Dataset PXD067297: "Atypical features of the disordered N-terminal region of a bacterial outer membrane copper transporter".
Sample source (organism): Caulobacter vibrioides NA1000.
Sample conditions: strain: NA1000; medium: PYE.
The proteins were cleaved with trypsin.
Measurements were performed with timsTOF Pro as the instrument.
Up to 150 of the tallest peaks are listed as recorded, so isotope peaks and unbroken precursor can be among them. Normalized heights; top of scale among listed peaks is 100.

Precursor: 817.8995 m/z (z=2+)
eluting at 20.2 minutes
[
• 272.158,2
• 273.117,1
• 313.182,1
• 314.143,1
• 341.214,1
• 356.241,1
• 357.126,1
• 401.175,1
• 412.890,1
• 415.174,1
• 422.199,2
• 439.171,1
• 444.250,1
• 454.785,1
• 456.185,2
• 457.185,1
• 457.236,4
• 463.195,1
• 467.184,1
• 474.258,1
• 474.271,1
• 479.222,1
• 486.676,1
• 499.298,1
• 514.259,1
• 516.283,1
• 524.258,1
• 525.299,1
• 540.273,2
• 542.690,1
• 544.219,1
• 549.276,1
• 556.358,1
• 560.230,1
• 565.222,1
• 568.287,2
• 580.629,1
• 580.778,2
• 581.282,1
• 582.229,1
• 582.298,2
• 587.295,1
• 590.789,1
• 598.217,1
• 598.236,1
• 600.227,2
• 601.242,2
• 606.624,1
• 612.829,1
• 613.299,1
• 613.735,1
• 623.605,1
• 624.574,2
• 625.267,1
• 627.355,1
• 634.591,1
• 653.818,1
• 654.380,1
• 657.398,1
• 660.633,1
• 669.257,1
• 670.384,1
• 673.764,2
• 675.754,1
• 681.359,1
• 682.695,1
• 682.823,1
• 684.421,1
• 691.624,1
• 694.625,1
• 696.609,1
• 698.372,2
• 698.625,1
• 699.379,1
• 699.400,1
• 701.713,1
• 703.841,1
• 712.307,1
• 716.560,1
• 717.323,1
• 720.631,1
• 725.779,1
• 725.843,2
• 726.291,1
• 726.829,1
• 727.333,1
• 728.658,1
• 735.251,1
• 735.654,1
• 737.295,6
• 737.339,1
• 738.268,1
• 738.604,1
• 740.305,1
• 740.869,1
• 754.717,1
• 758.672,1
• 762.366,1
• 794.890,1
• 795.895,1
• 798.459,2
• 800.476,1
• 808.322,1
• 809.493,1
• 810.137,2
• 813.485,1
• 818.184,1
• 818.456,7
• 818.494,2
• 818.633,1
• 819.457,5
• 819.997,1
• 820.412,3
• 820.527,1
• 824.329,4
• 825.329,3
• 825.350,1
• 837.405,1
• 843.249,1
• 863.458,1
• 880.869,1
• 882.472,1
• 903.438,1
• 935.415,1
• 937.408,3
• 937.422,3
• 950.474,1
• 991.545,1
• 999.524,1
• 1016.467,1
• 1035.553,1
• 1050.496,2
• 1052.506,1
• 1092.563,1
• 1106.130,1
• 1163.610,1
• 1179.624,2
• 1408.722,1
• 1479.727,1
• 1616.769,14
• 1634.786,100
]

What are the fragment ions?
parent 1634.79
y8 737.30
b5 457.24
y9 824.33
y9 iso1 825.33
y10 937.41
y11 1050.50
y7 600.23
b12 1179.62
b7 698.37
y12-H2O^2 580.78
b3 272.16
y5 456.19
y15^2 725.84
y13^2 653.82
b7-NH3 681.36
b7 iso1 699.38
y15-NH3^2 717.32
b10 1035.55
y12-H2O^2 iso1 581.28
a7 670.38
y5 iso1 457.19
b16 1479.73
b11 1092.56
y7-H2O 582.23

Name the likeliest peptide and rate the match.
LASGQQLISHGSGGDAH (prob. 0.99)

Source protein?
Ribosome hibernation promoting factor (hpf, A0A0H3CE34), residues 57 to 73.

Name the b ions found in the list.
b3, b5, b7, b10, b11, b12 and b16.

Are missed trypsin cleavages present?
No missed cleavages.

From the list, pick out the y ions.
y5, y7, y8, y9, y10, y11, y13 and y15.